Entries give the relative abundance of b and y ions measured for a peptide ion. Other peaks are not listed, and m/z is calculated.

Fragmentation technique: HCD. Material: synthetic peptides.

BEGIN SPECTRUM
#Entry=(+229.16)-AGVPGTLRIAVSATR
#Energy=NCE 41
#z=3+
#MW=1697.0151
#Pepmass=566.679
#m/z Intensität Zuordnung
457.297 999 b(3)+
175.119 679 y(1)+
604.341 440 y(6)+
717.425 360 y(7)+
358.229 340 b(2)+
712.419 300 b(6)+
676.417 280 b(12)++
621.370 260 y(12)++
434.236 200 y(4)+
611.371 200 b(5)+
491.306 180 b(8)++
533.304 180 y(5)+
583.366 150 b(10)++
699.415 150 y(14)++
632.901 120 b(11)++
301.207 110 b(1)+
711.935 110 b(13)++
762.459 110 b(14)++
347.204 50 y(3)+
493.809 50 y(9)++
276.167 40 y(2)+
547.848 40 b(9)++
825.503 40 b(7)+
437.267 30 y(8)++
554.350 20 b(4)+
670.904 20 y(13)++
1241.732 20 y(12)+
544.333 10 y(10)++
572.844 10 y(11)++
END SPECTRUM

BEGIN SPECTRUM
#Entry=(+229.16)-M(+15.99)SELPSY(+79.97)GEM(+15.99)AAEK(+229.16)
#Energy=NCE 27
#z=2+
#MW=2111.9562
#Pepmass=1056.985
#m/z Intensität Zuordnung
706.364 999 b(4)+
1407.606 579 y(10)+
593.280 480 b(3)+
376.276 420 y(1)+
377.206 230 b(1)+
1520.691 180 y(11)+
505.318 160 y(2)+
576.355 120 y(3)+
980.492 100 y(7)+
647.393 90 y(4)+
794.428 80 y(5)+
464.238 70 b(2)+
704.307 70 y(10)++
1736.765 60 y(13)+
1133.479 50 b(7)+
760.849 40 y(11)++
1223.522 40 y(8)+
1608.652 40 b(12)+
890.449 30 b(6)+
1319.543 30 b(9)+
1649.733 30 y(12)+
END SPECTRUM

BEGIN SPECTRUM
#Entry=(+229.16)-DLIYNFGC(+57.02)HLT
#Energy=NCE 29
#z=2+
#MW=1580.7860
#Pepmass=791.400
#m/z Intensität Zuordnung
675.329 999 b(9)++
1212.592 529 b(8)+
731.871 460 b(10)++
571.365 280 b(3)+
848.472 260 b(5)+
1052.561 260 b(7)+
995.540 170 b(6)+
370.208 160 y(3)+
458.281 150 b(2)+
734.429 150 b(4)+
345.197 110 b(1)+
587.261 50 y(5)+
530.239 40 y(4)+
1011.435 40 y(8)+
233.150 30 y(2)+
END SPECTRUM

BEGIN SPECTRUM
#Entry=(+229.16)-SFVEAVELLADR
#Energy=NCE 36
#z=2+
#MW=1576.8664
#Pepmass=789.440
#m/z Intensität Zuordnung
175.119 999 y(1)+
991.530 509 b(7)+
763.419 480 b(5)+
464.271 370 b(2)+
692.382 370 b(4)+
317.202 340 b(1)+
587.351 300 y(5)+
862.487 300 b(6)+
563.339 260 b(3)+
886.499 250 y(8)+
1015.542 230 y(9)+
1104.614 180 b(8)+
1114.610 140 y(10)+
1261.679 120 y(11)+
1403.762 100 b(11)+
361.183 80 y(3)+
716.394 80 y(6)+
815.462 80 y(7)+
290.146 50 y(2)+
474.267 50 y(4)+
1217.698 40 b(9)+
END SPECTRUM

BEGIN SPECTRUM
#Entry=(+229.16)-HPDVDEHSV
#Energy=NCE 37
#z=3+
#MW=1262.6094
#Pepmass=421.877
#m/z Intensität Zuordnung
367.229 999 b(1)+
290.158 480 b(3)++
397.206 400 b(5)++
579.309 170 b(3)+
793.404 140 b(5)+
205.118 120 y(2)+
342.177 120 y(3)+
184.118 100 b(1)++
118.086 80 y(1)+
922.447 70 b(6)+
339.692 60 b(4)++
461.727 60 b(6)++
586.247 60 y(5)+
800.342 40 y(7)+
232.645 30 b(2)++
471.220 30 y(4)+
685.315 30 y(6)+
END SPECTRUM

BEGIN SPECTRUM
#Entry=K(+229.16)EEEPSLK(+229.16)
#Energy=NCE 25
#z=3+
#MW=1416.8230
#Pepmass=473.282
#m/z Intensität Zuordnung
337.226 999 y(4)++
745.393 729 b(4)+
673.445 400 y(4)+
376.276 350 y(1)+
487.308 270 b(2)+
616.350 270 b(3)+
576.392 230 y(3)+
489.360 180 y(2)+
373.200 40 b(4)++
244.158 30 b(2)++
308.679 30 b(3)++
465.243 30 b(6)++
421.727 20 b(5)++
521.785 20 b(7)++
288.700 10 y(3)++
929.478 10 b(6)+
END SPECTRUM

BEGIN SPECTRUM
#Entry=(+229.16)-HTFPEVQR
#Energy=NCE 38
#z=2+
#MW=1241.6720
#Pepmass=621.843
#m/z Intensität Zuordnung
175.119 999 y(1)+
876.457 829 y(7)+
615.345 709 b(3)+
367.229 679 b(1)+
402.246 579 y(3)+
841.441 509 b(5)+
628.341 480 y(5)+
468.277 390 b(2)+
775.410 320 y(6)+
421.224 310 b(5)++
1068.568 160 b(7)+
940.509 140 b(6)+
303.178 100 y(2)+
534.787 70 b(7)++
470.758 50 b(6)++
356.703 30 b(4)++
END SPECTRUM

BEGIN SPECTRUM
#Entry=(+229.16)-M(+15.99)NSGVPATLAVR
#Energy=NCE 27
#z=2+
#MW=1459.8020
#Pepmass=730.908
#m/z Intensität Zuordnung
175.119 999 y(1)+
734.370 789 b(5)+
727.446 769 y(7)+
377.206 360 b(1)+
1084.611 230 y(11)+
883.536 190 y(9)+
970.568 150 y(10)+
491.249 100 b(2)+
578.281 100 b(3)+
458.309 80 y(4)+
635.302 80 b(4)+
1003.508 80 b(8)+
1286.698 80 b(11)+
345.224 60 y(3)+
274.187 50 y(2)+
1187.629 50 b(10)+
END SPECTRUM

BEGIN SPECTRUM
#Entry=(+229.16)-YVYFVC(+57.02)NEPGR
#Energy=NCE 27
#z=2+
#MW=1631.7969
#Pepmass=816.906
#m/z Intensität Zuordnung
329.193 999 y(3)+
393.234 500 b(1)+
492.302 333 b(2)+
655.365 166 b(3)+
802.434 166 b(4)+
1141.510 166 y(9)+
1304.618 166 b(8)+
END SPECTRUM

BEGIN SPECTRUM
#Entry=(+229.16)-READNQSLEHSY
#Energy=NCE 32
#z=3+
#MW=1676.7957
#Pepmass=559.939
#m/z Intensität Zuordnung
636.823 999 b(9)++
351.193 170 b(4)++
515.759 160 b(7)++
572.301 160 b(8)++
269.113 100 y(2)+
705.352 90 b(10)++
1272.638 70 b(9)+
182.081 50 y(1)+
406.172 50 y(3)+
472.243 50 b(6)++
701.378 30 b(4)+
408.214 20 b(5)++
977.432 20 y(8)+
1030.511 20 b(7)+
1143.596 20 b(8)+
258.161 10 b(2)++
535.215 10 y(4)+
815.421 10 b(5)+
END SPECTRUM

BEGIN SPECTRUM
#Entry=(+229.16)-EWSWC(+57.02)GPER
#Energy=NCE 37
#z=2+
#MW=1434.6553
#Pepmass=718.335
#m/z Intensität Zuordnung
1077.457 999 y(8)+
359.213 729 b(1)+
632.324 659 b(3)+
175.119 609 y(1)+
891.378 480 y(7)+
1035.456 480 b(6)+
978.434 450 b(5)+
818.403 390 b(4)+
545.292 330 b(2)+
1261.551 320 b(8)+
458.236 240 y(4)+
804.346 240 y(6)+
618.266 170 y(5)+
401.214 130 y(3)+
304.162 20 y(2)+
1132.508 20 b(7)+
END SPECTRUM